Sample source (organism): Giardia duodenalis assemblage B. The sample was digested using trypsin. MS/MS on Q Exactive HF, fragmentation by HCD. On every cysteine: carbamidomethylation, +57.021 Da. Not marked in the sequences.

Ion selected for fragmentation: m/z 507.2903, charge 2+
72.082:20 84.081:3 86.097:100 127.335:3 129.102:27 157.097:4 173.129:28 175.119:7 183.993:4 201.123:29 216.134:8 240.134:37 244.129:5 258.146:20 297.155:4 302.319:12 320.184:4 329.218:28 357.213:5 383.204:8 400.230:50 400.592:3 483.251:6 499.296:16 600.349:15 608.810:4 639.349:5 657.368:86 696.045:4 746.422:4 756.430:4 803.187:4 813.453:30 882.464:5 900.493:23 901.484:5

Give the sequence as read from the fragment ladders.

Precursor at m/z 507.2903 and 2+, hence neutral mass 1012.566 Da.

y series | from C-terminus | start H2O + H+ (19.018):
y1 175.119: +156.101 = R
y? 400.230: +225.111 = a gap that could be P + Q
y? 499.296: +99.066 = V
y? 600.349: +101.053 = T
y? 657.368: +57.019 = G
y? 756.430: +99.062 = V
y? 813.453: +57.023 = G
y? 900.493: +87.040 = S
MH+ minus the last y ion: 113.08 = L/I

b series, read from the N-terminus, starting from a proton (1.007):
b2 201.123: +200.116 = a gap that could be L/I + S, or T + V
b3 258.146: +57.023 = G
b4 357.213: +99.067 = V

The steps fix LSGVGTV[225.111 Da]R, where a mass stands for residues that they leave open. Read L as L or I.

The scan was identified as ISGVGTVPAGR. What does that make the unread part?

PAG weighs 225.111, for the gap of 225.111.
The whole peptide comes to 1012.567 Da, against 1012.566 measured.

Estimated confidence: high
Interpreted peaks: 72.082 (imm(V)); 86.097 (imm(L/I)); 129.102 (internal GV-CO); 157.097 (internal GV); 173.129 (a2); 175.119 (y1); 201.123 (b2); 240.134 (b3-H2O); 244.129 (internal SGV); 258.146 (b3); 320.184 (y7-H2O++); 329.218 (a4); 357.213 (b4); 383.204 (y4-NH3); 400.230 (y4); 499.296 (y5); 600.349 (y6); 639.349 (y7-H2O); 657.368 (y7); 756.430 (y8); 813.453 (y9); 900.493 (y10)